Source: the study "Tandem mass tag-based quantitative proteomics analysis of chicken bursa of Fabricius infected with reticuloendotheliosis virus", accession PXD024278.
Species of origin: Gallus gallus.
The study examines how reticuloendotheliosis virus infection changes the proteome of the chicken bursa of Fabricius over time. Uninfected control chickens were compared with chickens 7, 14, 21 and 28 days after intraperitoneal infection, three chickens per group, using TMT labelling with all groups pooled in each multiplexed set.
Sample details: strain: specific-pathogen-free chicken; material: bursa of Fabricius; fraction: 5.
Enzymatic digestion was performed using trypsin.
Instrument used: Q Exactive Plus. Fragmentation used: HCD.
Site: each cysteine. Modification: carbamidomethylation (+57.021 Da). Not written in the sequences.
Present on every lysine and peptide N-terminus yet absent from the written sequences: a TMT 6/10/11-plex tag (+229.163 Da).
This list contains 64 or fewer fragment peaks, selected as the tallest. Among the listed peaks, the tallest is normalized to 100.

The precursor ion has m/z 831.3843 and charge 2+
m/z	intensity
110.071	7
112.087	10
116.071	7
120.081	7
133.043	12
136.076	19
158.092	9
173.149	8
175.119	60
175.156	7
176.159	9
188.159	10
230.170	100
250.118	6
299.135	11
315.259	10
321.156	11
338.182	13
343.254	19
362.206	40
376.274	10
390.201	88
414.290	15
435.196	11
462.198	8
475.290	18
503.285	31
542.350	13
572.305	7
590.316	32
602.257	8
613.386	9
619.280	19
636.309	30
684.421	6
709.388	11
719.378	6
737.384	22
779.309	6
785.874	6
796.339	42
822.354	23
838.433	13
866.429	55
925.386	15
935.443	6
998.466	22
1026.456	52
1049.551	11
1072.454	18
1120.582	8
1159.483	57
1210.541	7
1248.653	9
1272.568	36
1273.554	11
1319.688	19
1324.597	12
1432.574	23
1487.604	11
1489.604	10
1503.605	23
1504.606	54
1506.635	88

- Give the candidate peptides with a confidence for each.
  CLSFECPSNYR
Certainty: 99%

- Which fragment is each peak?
  230.170 intact tag, 390.201 b1+, 175.119 y1+, 1159.483 y9+, 866.429 b5+, 1026.456 b6+, 796.339 y6+, 362.206 a1+, 1272.568 y10+, 590.316 b3+, 503.285 b2+, 636.309 y5+, 737.384 b4+, 998.466 a6+, 136.076 immonium Y, 619.280 y5-NH3+, 1072.454 y8+, 475.290 a2+, 925.386 y7+, 838.433 a5+, 338.182 y2+, 133.043 immonium C(cam), 1324.597 b9+, 435.196 y3-NH3+, 709.388 a4+, 299.135 internal PSN, 321.156 y2-NH3+, 112.087 immonium R-NH3, 158.092 y1-NH3+, 462.198 internal PSNY, 572.305 b3-H2O+, 1210.541 b8+, 120.081 immonium F, 719.378 b4-H2O+, 779.309 y6-NH3+

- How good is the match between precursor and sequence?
  By calculation the m/z is 831.3843, which means an error of 0.0 ppm.

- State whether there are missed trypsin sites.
  Missed sites: 0.

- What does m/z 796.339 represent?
  What appears at m/z 796.339 is y6+, namely the last 6 residues (CPSNYR), charge 1+.